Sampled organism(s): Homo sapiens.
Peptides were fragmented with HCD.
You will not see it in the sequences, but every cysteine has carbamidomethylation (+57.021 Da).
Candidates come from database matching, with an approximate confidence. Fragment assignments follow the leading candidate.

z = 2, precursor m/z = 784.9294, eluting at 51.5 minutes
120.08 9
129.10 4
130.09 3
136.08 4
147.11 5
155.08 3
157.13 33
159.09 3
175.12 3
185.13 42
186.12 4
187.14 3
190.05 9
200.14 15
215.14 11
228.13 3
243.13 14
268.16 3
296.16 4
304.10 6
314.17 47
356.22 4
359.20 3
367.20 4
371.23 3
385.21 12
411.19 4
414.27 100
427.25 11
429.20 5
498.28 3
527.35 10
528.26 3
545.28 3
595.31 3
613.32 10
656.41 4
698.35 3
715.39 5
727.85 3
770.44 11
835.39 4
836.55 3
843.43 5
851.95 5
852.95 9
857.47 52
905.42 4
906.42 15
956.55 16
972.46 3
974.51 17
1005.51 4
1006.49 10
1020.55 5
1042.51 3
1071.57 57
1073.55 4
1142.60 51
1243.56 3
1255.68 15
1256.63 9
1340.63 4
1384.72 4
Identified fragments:
129.10 → y1-H2O
130.09 → y1-NH3
147.11 → y1
155.08 → PG internal
157.13 → a2
185.13 → b2
215.14 → LE-CO internal
243.13 → LE internal
268.16 → LPG internal
296.16 → b3-H2O
314.17 → b3
356.22 → LEL internal
414.27 → y4
427.25 → b4
429.20 → ELAD internal
498.28 → b5
527.35 → y5
595.31 → b6-H2O
613.32 → b6
770.44 → y7
857.47 → y8
956.55 → y9
1042.51 → b10
1071.57 → y10
1142.60 → y11
1255.68 → y12
1384.72 → y13
Best match: ALELADVSNELPGLK
Probability correct: 99%
Not ruled out: none close
Modified residues: none | Formula: C69H117N17O24 | Matched intensity: 71% | Protein: RNA cytosine C(5)-methyltransferase NSUN2 (NSUN2, Q08J23) | Residues: 342-356 | Species: Homo sapiens | Observed mass: 1567.844 Da